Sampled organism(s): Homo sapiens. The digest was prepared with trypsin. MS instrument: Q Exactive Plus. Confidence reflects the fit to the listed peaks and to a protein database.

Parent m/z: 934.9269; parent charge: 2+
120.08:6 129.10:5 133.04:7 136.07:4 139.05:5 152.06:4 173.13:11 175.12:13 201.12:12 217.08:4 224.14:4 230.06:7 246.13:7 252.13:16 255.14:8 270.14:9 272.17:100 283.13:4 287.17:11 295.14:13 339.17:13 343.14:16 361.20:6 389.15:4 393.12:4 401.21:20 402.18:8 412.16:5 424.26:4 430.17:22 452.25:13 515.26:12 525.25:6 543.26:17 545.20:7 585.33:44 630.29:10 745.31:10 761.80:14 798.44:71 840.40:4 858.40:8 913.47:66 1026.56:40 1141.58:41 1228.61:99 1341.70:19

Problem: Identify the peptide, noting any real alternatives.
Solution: SLS(ph)C(cam)LSDLDGGVALEPR, 90%; else S(ph)LSC(cam)LSDLDGGVALEPR, 10%

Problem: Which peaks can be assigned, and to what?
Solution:
mz,ion
133.04,imm(C(cam))
173.13,a2+
175.12,y1+
201.12,b2+
255.14,y2-NH3+
270.14,b3-H3PO4+
272.17,y2+
401.21,y3+
430.17,b4-H3PO4+
543.26,b5-H3PO4+
585.33,y5+
630.29,b6-H3PO4+
745.31,b7-H3PO4+
798.44,y8+
858.40,b8-H3PO4+
913.47,y9+
1026.56,y10+
1141.58,y11+
1228.61,y12+
1341.70,y13+

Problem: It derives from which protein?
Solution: Protein phosphatase 1 regulatory subunit 3D (PPP1R3D, O95685), residues 23 to 39.